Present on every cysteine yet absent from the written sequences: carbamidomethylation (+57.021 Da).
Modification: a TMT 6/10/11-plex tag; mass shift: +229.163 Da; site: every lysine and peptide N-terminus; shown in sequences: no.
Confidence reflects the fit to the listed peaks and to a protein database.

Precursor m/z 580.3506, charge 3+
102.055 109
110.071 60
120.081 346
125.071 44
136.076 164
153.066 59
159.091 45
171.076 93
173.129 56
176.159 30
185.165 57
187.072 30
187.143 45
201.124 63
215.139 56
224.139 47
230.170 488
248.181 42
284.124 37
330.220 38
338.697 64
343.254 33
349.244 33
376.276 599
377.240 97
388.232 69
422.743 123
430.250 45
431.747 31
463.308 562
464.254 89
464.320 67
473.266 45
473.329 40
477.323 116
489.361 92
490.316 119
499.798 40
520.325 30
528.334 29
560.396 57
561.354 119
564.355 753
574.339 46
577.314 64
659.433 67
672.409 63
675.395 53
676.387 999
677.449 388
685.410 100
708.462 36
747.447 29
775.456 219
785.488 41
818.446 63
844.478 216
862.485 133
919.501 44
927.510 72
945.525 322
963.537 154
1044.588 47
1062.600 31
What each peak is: y1 +K at 376.28, y2 +S at 463.31, y3 +T at 564.36, y4 +L at 677.45, b1 +F at 377.24, b2 +L at 490.32, b3 +A at 561.35, b4 +N(deam) at 676.39, b5 +V at 775.46, b6 +S at 862.49, b7 +T at 963.54, b8 +V at 1062.60, y4-H2O at 659.43, y4-H2O++ at 330.22, b6-H2O at 844.48, b7-H2O at 945.53, b8-H2O at 1044.59, a1 at 349.24, p-H2O+++ at 574.34, TV-CO internal at 173.13, AN(deam) internal at 187.07, LT-CO internal at 187.14, TV internal at 201.12, LT internal at 215.14, imm. F at 120.08, tag ion at 230.17
What it could be: {"FLAN(deam)VSTVLTSK": "99%"}
Chemical formula: C74[13C]8H137N15[15N]2O23
Explained intensity: 72%
Bonds covered: 11 of 11

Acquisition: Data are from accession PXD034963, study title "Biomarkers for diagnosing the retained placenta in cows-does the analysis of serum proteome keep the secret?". Derived from Bos taurus. Conditions of this sample: material: serum; time: 12-24 h after calving; mixed groups: retained placenta and physiologic puerperium samples plus pooled internal standard. The proteins had been digested by trypsin. Mass spectrometer: Q Exactive.